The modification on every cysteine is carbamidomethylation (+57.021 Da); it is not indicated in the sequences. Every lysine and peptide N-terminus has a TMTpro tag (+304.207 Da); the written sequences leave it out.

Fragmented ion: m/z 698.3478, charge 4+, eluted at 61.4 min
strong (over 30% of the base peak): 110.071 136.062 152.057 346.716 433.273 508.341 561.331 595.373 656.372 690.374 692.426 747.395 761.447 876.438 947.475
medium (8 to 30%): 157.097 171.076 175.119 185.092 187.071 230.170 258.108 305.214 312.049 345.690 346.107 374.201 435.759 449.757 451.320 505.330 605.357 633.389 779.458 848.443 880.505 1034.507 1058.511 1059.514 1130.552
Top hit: QQEGEASSQDM[Oxidation]TAQVTSPSGK (high, 99%)
Molecular formula: C101[13C]14H190N28[15N]4O45S; Mass error: -0.5 ppm; Bond coverage: 13 of 20; Source protein: Filamin-C (FLNC, Q14315); Organism: Homo sapiens; Precursor neutral mass: 2789.362 Da; Order not fixed by the main ion series: S8-V15
Ions assigned: 692.426 y4+, 595.373 y3+, 433.273 b1+, 876.438 b5+, 508.341 y2+, 346.716 y4++, 561.331 b2+, 690.374 b3+, 947.475 b6+, 747.395 b4+, 761.447 y5-H2O+, 187.071 int(EG), 779.458 y5+, 157.097 int(SP-CO), 185.092 int(SP), 305.214 whole tag, 451.320 y1+, 880.505 y6+, 1034.507 b7+, 258.108 int(QE), 848.443 a5+

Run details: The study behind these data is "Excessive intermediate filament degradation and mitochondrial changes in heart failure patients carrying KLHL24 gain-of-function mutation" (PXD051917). The sample is from Homo sapiens. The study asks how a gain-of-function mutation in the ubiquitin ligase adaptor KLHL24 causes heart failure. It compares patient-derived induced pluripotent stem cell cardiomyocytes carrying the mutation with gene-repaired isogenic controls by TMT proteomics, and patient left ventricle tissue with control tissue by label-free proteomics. Peptides were produced with trypsin as the protease. Instrument: Orbitrap Exploris 480, HCD.